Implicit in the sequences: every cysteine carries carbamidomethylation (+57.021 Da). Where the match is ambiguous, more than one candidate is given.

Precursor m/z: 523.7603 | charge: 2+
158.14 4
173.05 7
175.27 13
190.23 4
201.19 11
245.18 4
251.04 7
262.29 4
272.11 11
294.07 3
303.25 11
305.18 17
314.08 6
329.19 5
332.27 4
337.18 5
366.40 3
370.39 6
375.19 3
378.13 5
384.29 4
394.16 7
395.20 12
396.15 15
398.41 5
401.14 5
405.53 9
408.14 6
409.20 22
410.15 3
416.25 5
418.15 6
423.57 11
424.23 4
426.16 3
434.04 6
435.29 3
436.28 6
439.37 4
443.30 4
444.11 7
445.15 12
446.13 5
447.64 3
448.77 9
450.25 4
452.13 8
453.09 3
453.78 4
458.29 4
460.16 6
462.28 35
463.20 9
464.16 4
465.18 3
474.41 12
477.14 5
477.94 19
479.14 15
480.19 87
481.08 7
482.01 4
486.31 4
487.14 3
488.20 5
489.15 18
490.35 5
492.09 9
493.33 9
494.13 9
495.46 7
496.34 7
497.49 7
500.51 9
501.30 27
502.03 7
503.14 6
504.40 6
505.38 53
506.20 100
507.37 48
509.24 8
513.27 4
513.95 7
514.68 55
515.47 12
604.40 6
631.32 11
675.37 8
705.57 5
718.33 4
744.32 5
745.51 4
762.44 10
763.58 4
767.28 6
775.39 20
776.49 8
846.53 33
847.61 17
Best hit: VTAGSTEEPR (0.99)
Formula: C42H71N13O18 | Calculated mass: 1045.5040 Da | Explained intensity: 18% | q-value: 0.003 | Peptide ends: one end was not made by the enzyme
Ion assignments: 175.27 y1 | 201.19 b2 | 272.11 y2 or b3 | 329.19 b4 | 401.14 y3 | 416.25 b5 | 474.41 y9^2 | 514.68 prec-H2O^2 | 631.32 y5 | 718.33 y6 | 775.39 y7 or b8 | 846.53 y8 | 847.61 y8 iso1

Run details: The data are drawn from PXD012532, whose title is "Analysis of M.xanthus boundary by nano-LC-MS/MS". The sample is from Myxococcus xanthus DK 1622. Sample conditions: strain: DK1622; material: colony cells from interaction zone; medium: CTT agar (1.5%); pairing: wild type with wild type (non-boundary); genotype: wild type. The proteins underwent trypsin digestion. Spectra were recorded on LTQ Orbitrap Velos using CID fragmentation. Fragment tolerance: 0.5 m/z.